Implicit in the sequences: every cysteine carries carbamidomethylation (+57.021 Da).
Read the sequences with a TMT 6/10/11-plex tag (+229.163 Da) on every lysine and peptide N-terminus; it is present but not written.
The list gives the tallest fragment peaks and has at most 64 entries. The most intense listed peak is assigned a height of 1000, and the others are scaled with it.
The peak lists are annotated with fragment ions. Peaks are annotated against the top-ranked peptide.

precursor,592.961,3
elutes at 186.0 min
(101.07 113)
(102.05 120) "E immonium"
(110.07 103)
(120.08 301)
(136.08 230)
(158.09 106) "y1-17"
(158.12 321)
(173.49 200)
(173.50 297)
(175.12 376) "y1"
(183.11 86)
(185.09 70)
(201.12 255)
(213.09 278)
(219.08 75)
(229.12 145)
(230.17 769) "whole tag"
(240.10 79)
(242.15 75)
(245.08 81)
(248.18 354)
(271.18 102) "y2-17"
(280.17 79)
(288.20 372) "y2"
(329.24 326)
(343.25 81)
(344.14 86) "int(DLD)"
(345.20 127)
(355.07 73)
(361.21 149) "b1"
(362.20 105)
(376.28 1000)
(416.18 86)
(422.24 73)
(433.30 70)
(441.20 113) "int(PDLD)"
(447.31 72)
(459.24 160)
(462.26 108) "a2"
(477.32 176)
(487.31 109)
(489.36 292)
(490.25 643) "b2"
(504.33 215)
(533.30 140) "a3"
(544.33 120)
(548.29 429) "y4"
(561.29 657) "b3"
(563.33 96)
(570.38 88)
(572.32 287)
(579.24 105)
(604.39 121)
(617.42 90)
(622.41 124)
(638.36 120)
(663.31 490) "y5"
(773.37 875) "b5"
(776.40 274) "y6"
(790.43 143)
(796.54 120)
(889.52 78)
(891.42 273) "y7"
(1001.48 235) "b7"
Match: MEAPDLDLDMELR [near certain]
Modifications: only the fixed ones; Calculated mass: 1775.8637 Da; Explained intensity: 45%; Backbone bonds with an ion: 10 of 12; Residues the ladder does not order: P4-D5, M10-E11

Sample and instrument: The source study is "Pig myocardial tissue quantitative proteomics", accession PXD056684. Source organism: Sus scrofa domesticus. Digestion protease: trypsin. Instrument: Orbitrap Fusion (fragmentation by HCD).